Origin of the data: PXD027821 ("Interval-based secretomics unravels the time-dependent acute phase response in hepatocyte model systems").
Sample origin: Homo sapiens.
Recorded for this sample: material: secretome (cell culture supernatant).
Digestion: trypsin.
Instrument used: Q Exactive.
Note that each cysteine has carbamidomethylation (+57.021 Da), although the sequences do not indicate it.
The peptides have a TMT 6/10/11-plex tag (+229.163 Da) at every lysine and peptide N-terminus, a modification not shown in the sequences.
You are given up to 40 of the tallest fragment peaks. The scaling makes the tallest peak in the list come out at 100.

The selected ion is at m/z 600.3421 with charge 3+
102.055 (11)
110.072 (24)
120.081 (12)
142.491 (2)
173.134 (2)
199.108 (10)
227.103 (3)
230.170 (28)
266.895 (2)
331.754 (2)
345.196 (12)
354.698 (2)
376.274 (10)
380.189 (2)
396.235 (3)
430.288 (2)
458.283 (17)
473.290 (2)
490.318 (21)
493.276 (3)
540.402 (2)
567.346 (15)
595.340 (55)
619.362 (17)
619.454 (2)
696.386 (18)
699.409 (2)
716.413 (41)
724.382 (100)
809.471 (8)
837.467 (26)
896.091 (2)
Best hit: DIHELFVPENK (prob. 0.99)
Mods: only the fixed ones | Molecular formula: C77[13C]8H133N17[15N]2O23 | Monoisotopic mass: 1798.0031 Da | Share of listed intensity explained: 95% | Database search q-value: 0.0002 | Protein match: Bifunctional 3'-phosphoadenosine 5'-phosphosulfate synthase 2 (PAPSS2, O95340) | Residues: 223-233 | Organism: Homo sapiens | Measured neutral mass: 1798.004 Da | Residues whose order the peaks leave open: F6-V7
Matched peaks: 724.382 (b4), 595.340 (b3), 716.413 (y4), 230.170 (intact tag), 837.467 (b5), 110.072 (H immonium), 490.318 (y2), 696.386 (a4), 458.283 (b2), 619.362 (y3), 567.346 (a3), 345.196 (b1), 120.081 (F immonium), 102.055 (E immonium), 376.274 (y1), 199.108 (int PE-CO), 809.471 (a5), 227.103 (int PE), 493.276 (int IHEL), 430.288 (a2), 473.290 (y2-NH3)